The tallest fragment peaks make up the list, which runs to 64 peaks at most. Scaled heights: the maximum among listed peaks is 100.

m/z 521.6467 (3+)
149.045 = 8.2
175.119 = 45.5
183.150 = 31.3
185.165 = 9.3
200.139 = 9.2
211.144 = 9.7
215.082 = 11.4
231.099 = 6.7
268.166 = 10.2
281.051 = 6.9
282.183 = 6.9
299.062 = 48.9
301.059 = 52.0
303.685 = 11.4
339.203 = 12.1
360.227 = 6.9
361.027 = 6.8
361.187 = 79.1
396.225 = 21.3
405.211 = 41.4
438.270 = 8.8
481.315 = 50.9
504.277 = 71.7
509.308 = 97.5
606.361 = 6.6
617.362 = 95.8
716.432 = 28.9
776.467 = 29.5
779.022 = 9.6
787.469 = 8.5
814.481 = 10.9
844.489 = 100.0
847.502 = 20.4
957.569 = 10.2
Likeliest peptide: PLAGGLPIGAVLVTER
Assignment confidence: 99%
Other contenders: nothing close
Modified residues: none
Chemical formula: C71H123N19O20
Theoretical neutral mass: 1561.9192 Da
Share of listed intensity explained: 73%
Bond coverage: 13 of 15
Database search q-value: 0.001
Source protein: acetylornithine transaminase (KK1_038036, A0A151RD85)
Residues the ladder does not order: P1-L2, T14-E15
Fragment matches: 175.119 is y1 +R | 405.211 is y3 +TE | 504.277 is y4 +V | 617.362 is y5 +L | 716.432 is y6 +V | 787.469 is y7 +A | 844.489 is y8 +G | 957.569 is y9 +I | 211.144 is b2 +PL | 282.183 is b3 +A | 339.203 is b4 +G | 396.225 is b5 +G | 509.308 is b6 +L | 606.361 is b7 +P | 776.467 is b9 +IG | 847.502 is b10 +A | 183.150 is a2 | 481.315 is a6 | 231.099 is internal TE | 268.166 is internal GLP | 438.270 is internal PIGAV

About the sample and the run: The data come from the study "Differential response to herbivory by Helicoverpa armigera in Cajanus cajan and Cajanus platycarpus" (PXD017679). Sample source (organism): Cajanus cajan. Sample details: material: leaf. The proteins were cleaved with trypsin. The data come from Q Exactive HF.